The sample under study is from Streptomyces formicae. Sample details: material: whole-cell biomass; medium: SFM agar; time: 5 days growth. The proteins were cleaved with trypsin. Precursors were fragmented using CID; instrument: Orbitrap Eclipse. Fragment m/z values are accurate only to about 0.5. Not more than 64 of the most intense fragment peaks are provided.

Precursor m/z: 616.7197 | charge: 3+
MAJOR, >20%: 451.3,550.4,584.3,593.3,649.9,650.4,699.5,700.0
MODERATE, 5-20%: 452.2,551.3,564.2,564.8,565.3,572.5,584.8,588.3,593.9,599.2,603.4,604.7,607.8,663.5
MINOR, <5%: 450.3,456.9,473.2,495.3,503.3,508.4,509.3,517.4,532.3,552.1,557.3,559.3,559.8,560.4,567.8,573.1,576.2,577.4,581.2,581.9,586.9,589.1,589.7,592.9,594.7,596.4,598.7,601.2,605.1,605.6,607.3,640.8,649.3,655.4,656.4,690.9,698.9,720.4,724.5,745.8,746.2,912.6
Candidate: [TMTpro]-QVAPLVDTGLVK[TMTpro] (confidence 0.99)
Mods: a TMTpro tag on the N-terminus and a TMTpro tag on K12
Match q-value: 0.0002
Precursor neutral mass: 1847.137 Da
Fragment ions:
451.3 → y1
452.2 → y1 13C
550.4 → y2
551.3 → y2 13C
564.8 → b8^2
584.3 → b9-18^2
593.3 → b9^2
603.4 → b3
649.9 → b10^2
663.5 → y3
699.5 → b11^2
720.4 → y4
912.6 → b6